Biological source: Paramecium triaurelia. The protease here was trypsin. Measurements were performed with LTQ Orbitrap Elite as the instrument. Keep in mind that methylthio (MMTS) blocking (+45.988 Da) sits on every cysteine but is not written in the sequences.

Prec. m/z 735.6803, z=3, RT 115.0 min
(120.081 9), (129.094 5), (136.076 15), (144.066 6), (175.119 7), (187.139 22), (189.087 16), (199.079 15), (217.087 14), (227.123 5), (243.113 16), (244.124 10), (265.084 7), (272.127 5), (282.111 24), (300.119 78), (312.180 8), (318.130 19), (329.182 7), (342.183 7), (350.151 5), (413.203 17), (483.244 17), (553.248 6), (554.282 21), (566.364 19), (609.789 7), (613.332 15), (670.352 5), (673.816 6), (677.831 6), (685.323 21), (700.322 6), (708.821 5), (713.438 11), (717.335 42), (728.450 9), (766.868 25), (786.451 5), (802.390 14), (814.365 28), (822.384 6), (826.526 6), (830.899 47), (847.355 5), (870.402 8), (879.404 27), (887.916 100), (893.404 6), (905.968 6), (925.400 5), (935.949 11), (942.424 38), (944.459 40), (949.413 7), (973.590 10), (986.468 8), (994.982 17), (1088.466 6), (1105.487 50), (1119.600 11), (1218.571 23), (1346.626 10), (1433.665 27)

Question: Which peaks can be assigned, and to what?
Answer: 175.119 y1+ +R, 312.180 y2+ +H, 483.244 y4+ +GN, 554.282 y5+ +A, 685.323 y6+ +M, 814.365 y7+ +E, 942.424 y8+ +Q, 1105.487 y9+ +Y, 553.248 y9++, 1218.571 y10+ +L, 609.789 y10++, 1346.626 y11+ +Q, 673.816 y11++, 1433.665 y12+ +S, 717.335 y12++, 766.868 y13++ +V, 802.390 y14++ +A, 830.899 y15++ +G, 887.916 y16++ +N, 944.459 y17++ +L, 994.982 y18++ +T, 318.130 b3+ +DTT, 925.400 y8-NH3+, 1088.466 y9-NH3+, 708.821 y12-NH3++, 822.384 y15-NH3++, 879.404 y16-NH3++, 935.949 y17-NH3++, 986.468 y18-NH3++, 300.119 b3-H2O+, 413.203 b4-H2O+, 189.087 a2+, 329.182 internal-TLN, 136.076 Y immonium

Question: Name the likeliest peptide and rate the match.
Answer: {"DTTLNGAVSQLYQEMAGNHR": "very high"}

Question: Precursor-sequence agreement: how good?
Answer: The theoretical value, m/z 735.6833, yields a relative error of -4.1 ppm.